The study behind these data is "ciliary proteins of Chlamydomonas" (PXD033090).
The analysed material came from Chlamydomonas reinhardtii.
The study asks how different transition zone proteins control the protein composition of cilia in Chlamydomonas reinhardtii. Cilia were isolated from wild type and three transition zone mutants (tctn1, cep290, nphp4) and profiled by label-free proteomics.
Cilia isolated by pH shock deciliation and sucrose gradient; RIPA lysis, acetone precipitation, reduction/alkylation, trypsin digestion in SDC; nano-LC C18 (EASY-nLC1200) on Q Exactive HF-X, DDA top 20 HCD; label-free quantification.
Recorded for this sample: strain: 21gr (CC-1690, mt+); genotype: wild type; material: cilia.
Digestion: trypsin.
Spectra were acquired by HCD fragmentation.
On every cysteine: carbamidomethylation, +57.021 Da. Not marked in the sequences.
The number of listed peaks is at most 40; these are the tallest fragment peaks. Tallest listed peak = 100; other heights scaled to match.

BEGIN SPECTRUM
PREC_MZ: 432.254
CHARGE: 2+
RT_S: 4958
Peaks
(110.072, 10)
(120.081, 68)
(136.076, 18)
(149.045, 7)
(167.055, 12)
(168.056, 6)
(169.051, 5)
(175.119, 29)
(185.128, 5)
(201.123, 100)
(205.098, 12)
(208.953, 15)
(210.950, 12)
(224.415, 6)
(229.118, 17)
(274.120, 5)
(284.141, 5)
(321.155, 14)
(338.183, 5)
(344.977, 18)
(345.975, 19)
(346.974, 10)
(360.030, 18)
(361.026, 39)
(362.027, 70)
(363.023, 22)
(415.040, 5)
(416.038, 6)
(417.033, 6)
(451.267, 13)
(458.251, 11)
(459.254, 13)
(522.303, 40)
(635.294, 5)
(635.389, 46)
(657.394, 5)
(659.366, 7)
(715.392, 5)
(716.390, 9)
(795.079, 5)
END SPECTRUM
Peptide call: DIIALYR, 0.99
Mods: none; Molecular formula: C40H66N10O11; Calculated monoisotopic mass: 862.4913 Da; Intensity explained: 39%; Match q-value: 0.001; Organism: Chlamydomonas reinhardtii; Order taken from the database: D1-I2
Identified fragments: 201.12 -> a2, 635.39 -> y5, 522.30 -> y4, 175.12 -> y1, 136.08 -> immonium Y, 229.12 -> b2, 321.16 -> y2-NH3, 451.27 -> y3, 338.18 -> y2